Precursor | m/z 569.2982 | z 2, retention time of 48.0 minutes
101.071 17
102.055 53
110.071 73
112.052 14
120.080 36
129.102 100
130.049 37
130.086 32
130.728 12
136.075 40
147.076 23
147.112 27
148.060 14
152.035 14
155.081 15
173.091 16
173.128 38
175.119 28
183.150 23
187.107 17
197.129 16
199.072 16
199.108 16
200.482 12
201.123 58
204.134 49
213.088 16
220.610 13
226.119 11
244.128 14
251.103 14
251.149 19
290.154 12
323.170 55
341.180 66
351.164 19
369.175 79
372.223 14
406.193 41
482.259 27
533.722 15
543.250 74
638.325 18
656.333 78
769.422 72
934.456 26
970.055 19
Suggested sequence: [Gln->pyro-Glu]-QGTVILHSDGK (99%)
Elemental formula: C49H80N14O17 | Error: -0.7 ppm | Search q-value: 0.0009 | Taxon: Blautia producta | Order taken from the database: Q1-V4, S8-D9
Ions assigned: 101.071 -> Q immonium; 110.071 -> H immonium; 129.102 -> y(1)-H2O; 130.086 -> y(1)-NH3; 147.112 -> y(1); 152.035 -> b(2)-NH3; 173.128 -> int(TV-CO); 187.107 -> y(2)-NH3; 201.123 -> int(TV); 204.134 -> y(2); 251.149 -> int(LH); 341.180 -> a(4); 351.164 -> b(4)-H2O; 369.175 -> b(4); 406.193 -> y(4); 482.259 -> b(5); 543.250 -> y(5); 638.325 -> y(6)-H2O; 656.333 -> y(6); 769.422 -> y(7); 934.456 -> b(9)

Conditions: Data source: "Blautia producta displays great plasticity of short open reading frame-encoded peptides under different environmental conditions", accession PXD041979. Organism(s): Blautia producta ATCC 27340 = DSM 2950. Experimental condition: strain: DSM 2950; genome: CP039126; material: cells; time: exponential phase; medium: YCFA; extract: low-molecular-weight fraction, basic depletion (ACN/TEAB). Proteolytic enzyme: trypsin. Tandem mass spectra were obtained by HCD.